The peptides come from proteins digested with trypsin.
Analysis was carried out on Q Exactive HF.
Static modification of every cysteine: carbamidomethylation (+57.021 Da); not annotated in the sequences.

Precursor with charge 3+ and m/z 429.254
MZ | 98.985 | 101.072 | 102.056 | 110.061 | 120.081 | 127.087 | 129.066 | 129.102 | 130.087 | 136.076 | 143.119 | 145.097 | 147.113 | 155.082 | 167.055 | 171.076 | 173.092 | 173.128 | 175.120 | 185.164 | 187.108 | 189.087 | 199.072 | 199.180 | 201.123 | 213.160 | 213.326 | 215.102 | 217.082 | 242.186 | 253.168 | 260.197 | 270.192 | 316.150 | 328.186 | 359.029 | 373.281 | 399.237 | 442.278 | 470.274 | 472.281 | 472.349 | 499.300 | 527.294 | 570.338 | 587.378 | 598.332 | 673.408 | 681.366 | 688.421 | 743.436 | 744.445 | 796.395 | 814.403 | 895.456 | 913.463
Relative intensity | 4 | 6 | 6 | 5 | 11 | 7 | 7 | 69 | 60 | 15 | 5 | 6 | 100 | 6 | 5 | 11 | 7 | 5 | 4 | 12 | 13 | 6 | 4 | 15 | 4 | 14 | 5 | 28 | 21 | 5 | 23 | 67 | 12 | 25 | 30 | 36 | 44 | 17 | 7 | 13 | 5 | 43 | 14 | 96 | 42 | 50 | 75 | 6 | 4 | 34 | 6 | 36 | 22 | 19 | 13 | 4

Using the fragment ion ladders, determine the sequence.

The 3+ precursor at m/z 429.254 corresponds to a neutral mass of 1284.740 Da.

y ladder, starting at 19.018 for water plus a proton, read from the C-terminus:
y1 147.113: +128.095 = K
y2 260.197: +113.084 = L/I
y3 373.281: +113.084 = L/I
y4 472.349: +99.068 = V
y5 587.378: +115.029 = D
y6 688.421: +101.043 = T
Gap between the last y ion and the whole peptide (MH+): 597.33 = residues left unassigned

b series, N-terminal residue first, counted from a proton (1.007):
b2 270.192: +269.185 = a gap (could be L/I + R, in either order)
b3 399.237: +129.045 = E
b4 470.274: +71.037 = A
b5 527.294: +57.020 = G
b6 598.332: +71.038 = A
b8 814.403: +216.071 = a gap (could be D + T, or E + S, in either order)
b9 913.463: +99.060 = V
From: last b ion; to: whole peptide (MH+ - H2O); difference: 354.27 = residues left unassigned

Reading, N- to C-terminus: (269.185 Da)EAGATDVLLK (unresolved stretches are given as masses). Leu and Ile weigh the same, so both are written L.

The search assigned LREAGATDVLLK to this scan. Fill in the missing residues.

Gap 269.185 -> LR (269.185)
Whole peptide: calculated 1284.740 Da, measured 1284.740.

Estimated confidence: near certain
Interpreted peaks:
* 101.072 = internal AG-CO
* 102.056 = Imm-E
* 127.087 = b2-NH3 2+
* 129.066 = internal AG
* 129.102 = y1-H2O
* 130.087 = y1-NH3
* 145.097 = internal AT-CO
* 147.113 = y1
* 155.082 = internal AT-H2O
* 173.092 = internal AT
* 185.164 = internal VL-CO
* 187.108 = internal DV-CO
* 189.087 = internal TD-CO
* 199.072 = internal TD-H2O
* 213.160 = internal VL
* 215.102 = internal DV
* 217.082 = internal TD
* 242.186 = y2-H2O
* 253.168 = b2-NH3
* 260.197 = y2
* 270.192 = b2
* 316.150 = internal TDV
* 328.186 = internal DVL
* 373.281 = y3
* 399.237 = b3
* 442.278 = a4
* 470.274 = b4
* 472.349 = y4
* 499.300 = a5
* 527.294 = b5
* 570.338 = a6
* 587.378 = y5
* 598.332 = b6
* 681.366 = b7-H2O
* 688.421 = y6
* 796.395 = b8-H2O
* 814.403 = b8
* 895.456 = b9-H2O
* 913.463 = b9